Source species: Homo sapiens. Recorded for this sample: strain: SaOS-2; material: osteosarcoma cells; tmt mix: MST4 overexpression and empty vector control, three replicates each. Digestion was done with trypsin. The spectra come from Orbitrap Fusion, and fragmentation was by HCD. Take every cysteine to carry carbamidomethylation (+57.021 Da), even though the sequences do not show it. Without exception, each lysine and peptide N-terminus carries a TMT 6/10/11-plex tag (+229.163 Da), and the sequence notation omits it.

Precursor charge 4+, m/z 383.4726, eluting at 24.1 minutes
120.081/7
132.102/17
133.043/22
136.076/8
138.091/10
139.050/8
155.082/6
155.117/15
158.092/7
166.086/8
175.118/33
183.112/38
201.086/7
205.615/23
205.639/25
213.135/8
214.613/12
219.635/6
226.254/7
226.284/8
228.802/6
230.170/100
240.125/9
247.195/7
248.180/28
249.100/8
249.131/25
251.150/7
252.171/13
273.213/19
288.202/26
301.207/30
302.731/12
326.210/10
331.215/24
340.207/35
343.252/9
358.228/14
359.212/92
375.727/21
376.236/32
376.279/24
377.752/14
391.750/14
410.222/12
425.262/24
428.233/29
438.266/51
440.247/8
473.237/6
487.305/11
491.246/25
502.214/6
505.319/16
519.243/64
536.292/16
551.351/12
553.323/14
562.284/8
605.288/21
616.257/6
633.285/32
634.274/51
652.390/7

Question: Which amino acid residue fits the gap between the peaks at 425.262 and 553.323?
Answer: A difference of 128.061 is observed; it matches glutamine (Q), residue mass 128.059.

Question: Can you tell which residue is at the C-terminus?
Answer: The residue is arginine (R).

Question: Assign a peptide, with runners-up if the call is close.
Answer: AHLQAEVQHLR, probability 99%

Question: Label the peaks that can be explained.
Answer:
- y1-NH3+, 158.092
- y1+, 175.118
- y3++, 213.135
- b2++, 219.635
- tag ion, 230.170
- a1+, 273.213
- y2+, 288.202
- b1+, 301.207
- b4++, 340.207
- b5++, 375.727
- y3+, 425.262
- b2+, 438.266
- b6++, 440.247
- y4-NH3+, 536.292
- b3+, 551.351
- y4+, 553.323
- y5+, 652.390

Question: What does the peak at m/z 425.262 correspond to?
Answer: That peak, m/z 425.262, is y3+: the last 3 residues (HLR), charge 1+.

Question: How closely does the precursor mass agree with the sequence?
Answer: The computed m/z is 383.4730; the error is therefore -1.1 ppm.

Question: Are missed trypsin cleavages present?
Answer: Missed sites: 0.